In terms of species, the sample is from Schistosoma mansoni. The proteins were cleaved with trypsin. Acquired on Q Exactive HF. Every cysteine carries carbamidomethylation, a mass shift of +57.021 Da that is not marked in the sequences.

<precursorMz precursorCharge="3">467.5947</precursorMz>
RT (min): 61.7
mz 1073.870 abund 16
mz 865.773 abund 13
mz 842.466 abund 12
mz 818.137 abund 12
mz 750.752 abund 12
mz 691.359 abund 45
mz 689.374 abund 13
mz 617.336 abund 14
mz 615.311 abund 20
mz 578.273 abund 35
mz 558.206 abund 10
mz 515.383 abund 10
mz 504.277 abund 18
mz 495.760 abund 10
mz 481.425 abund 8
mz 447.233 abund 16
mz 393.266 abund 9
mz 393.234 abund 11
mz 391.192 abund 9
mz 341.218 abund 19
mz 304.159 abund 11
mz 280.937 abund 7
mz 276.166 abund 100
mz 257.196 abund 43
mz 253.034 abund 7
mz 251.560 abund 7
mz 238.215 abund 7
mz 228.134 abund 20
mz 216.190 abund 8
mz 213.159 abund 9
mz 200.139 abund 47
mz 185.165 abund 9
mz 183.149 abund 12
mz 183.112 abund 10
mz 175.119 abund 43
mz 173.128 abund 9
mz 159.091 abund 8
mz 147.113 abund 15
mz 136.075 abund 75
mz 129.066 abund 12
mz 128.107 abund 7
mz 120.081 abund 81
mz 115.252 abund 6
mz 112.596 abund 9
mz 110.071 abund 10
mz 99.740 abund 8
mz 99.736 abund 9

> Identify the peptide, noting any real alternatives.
{"NLIVSELQLDTR": 0.99}

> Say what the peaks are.
175.119 y1+
276.166 y2+
391.192 y3+
504.277 y4+
228.134 b2+
341.218 b3+
615.311 y5-NH3+
200.139 a2+

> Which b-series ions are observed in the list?
b2 and b3.

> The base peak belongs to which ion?
Ion: y2+. m/z: 276.166. Corresponds to the last 2 residues (TR), charge 1+.

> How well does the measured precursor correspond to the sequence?
Computed m/z 467.5963, giving -3.4 ppm error.

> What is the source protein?
ATP-dependent 6-phosphofructokinase (PFK, Q27778), residues 283 to 294 (other genes whose proteins hold it: 2).